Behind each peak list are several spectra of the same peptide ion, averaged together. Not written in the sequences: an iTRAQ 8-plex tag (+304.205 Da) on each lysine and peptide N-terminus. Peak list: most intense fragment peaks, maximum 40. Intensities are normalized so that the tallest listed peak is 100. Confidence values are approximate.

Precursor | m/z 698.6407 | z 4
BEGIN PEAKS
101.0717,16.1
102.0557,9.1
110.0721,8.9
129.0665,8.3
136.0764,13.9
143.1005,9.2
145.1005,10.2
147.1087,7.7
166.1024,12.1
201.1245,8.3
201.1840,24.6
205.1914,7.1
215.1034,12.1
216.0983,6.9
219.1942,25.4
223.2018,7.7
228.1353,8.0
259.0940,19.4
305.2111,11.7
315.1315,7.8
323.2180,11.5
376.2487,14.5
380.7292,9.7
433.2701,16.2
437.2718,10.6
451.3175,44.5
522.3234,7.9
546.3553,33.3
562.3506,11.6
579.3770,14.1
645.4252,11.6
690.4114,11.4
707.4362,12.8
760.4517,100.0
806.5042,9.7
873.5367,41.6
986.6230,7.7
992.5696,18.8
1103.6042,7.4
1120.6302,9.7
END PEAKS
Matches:
  AGLVDILGASGAENVQGEVQQK (confident)
Mods: only the fixed ones | Elemental formula: C106[13C]14H203N33[15N]2O40 | Monoisotopic mass: 2790.5337 Da | Share of listed intensity explained: 70%
Ions assigned: 101.0717 is immonium Q, 102.0557 is immonium E, 129.0665 is int(GA), 215.1034 is int(VD), 216.0983 is int(GAS), 228.1353 is int(VQ), 305.2111 is cleaved tag, 315.1315 is int(AEN), 376.2487 is b1, 433.2701 is b2, 451.3175 is y1, 546.3553 is b3, 562.3506 is y2-NH3, 579.3770 is y2, 645.4252 is b4, 690.4114 is y3-NH3, 707.4362 is y3, 760.4517 is b5, 806.5042 is y4, 873.5367 is b6, 986.6230 is b7, 992.5696 is y6, 1103.6042 is y7-NH3, 1120.6302 is y7

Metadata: Sample source (organism): Escherichia coli. Which fragmentation method? HCD.